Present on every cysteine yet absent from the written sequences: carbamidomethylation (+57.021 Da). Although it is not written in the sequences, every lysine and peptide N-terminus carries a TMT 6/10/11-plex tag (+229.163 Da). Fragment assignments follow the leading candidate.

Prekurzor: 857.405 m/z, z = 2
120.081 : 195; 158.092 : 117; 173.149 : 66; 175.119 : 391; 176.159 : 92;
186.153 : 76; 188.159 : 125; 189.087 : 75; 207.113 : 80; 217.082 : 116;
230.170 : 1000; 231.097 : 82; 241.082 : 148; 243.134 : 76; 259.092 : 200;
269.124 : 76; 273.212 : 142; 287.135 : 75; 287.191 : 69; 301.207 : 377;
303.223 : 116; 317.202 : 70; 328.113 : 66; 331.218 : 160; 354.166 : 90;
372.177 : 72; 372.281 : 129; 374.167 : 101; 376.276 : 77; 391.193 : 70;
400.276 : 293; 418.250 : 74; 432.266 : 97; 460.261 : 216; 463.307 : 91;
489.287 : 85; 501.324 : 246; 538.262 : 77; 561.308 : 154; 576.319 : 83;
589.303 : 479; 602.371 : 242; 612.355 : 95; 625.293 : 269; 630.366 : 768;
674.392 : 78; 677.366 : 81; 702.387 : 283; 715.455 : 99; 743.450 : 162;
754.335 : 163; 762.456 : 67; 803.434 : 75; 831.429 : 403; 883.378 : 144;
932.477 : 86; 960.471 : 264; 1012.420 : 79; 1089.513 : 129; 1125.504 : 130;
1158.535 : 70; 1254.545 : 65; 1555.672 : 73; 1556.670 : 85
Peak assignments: 230.170 intact tag | 589.303 b3 | 831.429 b5 | 175.119 y1 | 702.387 b4 | 625.293 y5 | 960.471 b6 | 460.261 b2 | 259.092 internal-EE | 120.081 imm. F | 754.335 y6 | 331.218 b1 | 561.308 a3 | 241.082 internal-EE-H2O | 883.378 y7 | 1125.504 y9 | 1089.513 b7 | 158.092 y1-NH3 | 217.082 internal-ES | 303.223 a1 | 374.167 y3-NH3 | 432.266 a2 | 354.166 internal-EEL-H2O | 932.477 a6 | 231.097 internal-EE-CO | 1012.420 y8 | 674.392 a4 | 538.262 y4 | 243.134 internal-EL | 803.434 a5 | 287.135 y2-NH3 | 189.087 internal-ES-CO | 372.177 internal-EEL | 391.193 y3 | 1158.535 b8-H2O | 1254.545 y10
Match: TEELEEESFSER
ID confidence: 99%
Chemical formula: C69[13C]4H113N16[15N]O30
Calculated mass: 1712.7944 Da
Cleavages seen: 10 of 11
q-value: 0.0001
Source protein: Thyroid hormone receptor-associated protein 3 (THRAP3, A0A4X1VYM7)
Measured neutral mass: 1712.795 Da
Order not fixed by the main ion series: S10-E11

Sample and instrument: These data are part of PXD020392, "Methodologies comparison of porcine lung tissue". Derived from Sus scrofa domesticus. Sample conditions: material: lung tissue; tmt mix: control and hydrogen sulfide inhalation lung samples; fraction: fraction 4. Enzymatic digestion was performed using trypsin. The spectra come from Orbitrap Fusion Lumos, and fragmentation was by HCD.